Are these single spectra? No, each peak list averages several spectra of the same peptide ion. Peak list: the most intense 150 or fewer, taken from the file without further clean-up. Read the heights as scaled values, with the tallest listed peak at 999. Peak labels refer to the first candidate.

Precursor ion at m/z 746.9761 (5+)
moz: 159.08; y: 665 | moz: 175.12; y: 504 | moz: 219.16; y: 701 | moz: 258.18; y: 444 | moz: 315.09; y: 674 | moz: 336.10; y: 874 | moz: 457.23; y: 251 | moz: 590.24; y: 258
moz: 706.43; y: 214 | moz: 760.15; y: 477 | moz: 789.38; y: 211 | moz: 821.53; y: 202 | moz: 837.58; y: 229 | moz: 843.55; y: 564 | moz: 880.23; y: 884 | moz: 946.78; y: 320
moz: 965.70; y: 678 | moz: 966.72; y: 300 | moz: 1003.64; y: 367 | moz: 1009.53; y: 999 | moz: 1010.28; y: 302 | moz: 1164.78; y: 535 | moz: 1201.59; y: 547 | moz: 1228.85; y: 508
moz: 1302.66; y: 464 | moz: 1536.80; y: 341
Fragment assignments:
y1+ +R: 175.12
y10+: 1201.59
y11+ +T: 1302.66
y13+ +PH: 1536.80
y16++ +HAF: 946.78
y20++: 1164.78
y22++ +GA: 1228.85
y23+++ +A: 843.55
y28+++: 1009.53
b7+: 706.43
y23-NH3+++ or y23-H2O+++: 837.58
Candidate peptides:
1) VEYGDAAIAADQAGAHVISHAFPHTYGQPLAHFLR - 90%
PTMs: none
Matched intensity: 42%
Cleavages seen: 9 of 34

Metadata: The biological source of the sample is Zea mays. Peptide fragmentation: HCD. The fragment scans are low resolution (about ±0.5 m/z).